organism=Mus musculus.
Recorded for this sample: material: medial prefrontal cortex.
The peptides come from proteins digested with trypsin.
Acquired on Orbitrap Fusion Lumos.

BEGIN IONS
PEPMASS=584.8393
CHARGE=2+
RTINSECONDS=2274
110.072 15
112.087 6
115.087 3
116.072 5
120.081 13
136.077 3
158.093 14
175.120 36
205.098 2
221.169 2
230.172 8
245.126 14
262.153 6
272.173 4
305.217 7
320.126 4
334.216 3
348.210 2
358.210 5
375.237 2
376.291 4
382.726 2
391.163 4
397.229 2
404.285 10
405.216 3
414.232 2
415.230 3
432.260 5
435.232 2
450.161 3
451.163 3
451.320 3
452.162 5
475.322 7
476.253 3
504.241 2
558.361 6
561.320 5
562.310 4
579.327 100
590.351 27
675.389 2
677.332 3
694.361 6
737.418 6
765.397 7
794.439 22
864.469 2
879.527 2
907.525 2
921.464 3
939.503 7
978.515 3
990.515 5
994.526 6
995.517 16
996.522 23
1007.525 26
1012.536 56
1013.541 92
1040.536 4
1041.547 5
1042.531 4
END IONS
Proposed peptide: (tmtpro)-VADFGLSR
Reliability: 99%
Theoretical neutral mass: 1167.6573 Da
Precursor error: +5.8 ppm
Matched intensity: 49%
Backbone bonds with an ion: 7 of 7
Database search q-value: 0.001
What each peak is: 175.120 is y(1), 262.153 is y(2), 375.237 is y(3), 432.260 is y(4), 579.327 is y(5), 694.361 is y(6), 765.397 is y(7), 404.285 is b(1), 475.322 is b(2), 590.351 is b(3), 737.418 is b(4), 794.439 is b(5), 907.525 is b(6), 158.093 is y(1)-NH3, 245.126 is y(2)-NH3, 358.210 is y(3)-NH3, 415.230 is y(4)-NH3, 561.320 is y(5)-H2O, 677.332 is y(6)-NH3, 376.291 is a(1), 879.527 is a(6), 205.098 is internal-FG, 320.126 is internal-DFG, 391.163 is internal-ADFG, 405.216 is internal-FGLS, 112.087 is immonium R-NH3, 120.081 is immonium F, 305.217 is intact tag